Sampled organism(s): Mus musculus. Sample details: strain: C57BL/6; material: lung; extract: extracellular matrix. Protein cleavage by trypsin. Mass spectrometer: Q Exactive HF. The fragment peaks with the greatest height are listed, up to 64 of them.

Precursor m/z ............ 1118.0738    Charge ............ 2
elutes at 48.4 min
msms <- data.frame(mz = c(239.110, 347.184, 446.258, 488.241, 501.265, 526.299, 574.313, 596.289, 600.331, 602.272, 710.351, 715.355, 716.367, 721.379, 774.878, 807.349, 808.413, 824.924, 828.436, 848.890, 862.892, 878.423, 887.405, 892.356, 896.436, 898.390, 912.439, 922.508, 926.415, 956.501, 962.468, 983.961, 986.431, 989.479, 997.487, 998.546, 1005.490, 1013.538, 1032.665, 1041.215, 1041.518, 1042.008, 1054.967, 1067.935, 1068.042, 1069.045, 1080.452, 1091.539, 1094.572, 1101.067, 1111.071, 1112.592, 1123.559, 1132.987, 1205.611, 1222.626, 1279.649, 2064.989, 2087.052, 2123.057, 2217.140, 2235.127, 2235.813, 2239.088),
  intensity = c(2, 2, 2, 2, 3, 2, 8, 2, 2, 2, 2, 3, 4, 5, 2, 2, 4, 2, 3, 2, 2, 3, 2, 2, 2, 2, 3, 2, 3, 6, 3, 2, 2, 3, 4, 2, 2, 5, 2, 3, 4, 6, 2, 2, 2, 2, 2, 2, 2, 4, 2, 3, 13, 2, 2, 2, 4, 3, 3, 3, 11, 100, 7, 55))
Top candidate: LLDSASQLQGVSDLSFQVEAK
Certainty: almost certain, 99%
Other contenders: none close
Modified residues: none; Chemical formula: C97H159N25O35; Calculated monoisotopic mass: 2234.1430 Da; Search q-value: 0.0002; Organism: Mus musculus; Residues whose order the peaks leave open: L1-S6, S12-L14, E19-K21
Identified fragments: y3 at 347.184, y4 at 446.258, y5 at 574.313, b7 at 715.355, y6 at 721.379, y7 at 808.413, y15 2+ at 824.924, b8 at 828.436, b9 at 956.501, b10 at 1013.538, b11-H2O at 1094.572, b11 at 1112.592, y10 at 1123.559, y11-NH3 at 1205.611, y11 at 1222.626, y12 at 1279.649, parent at 2235.127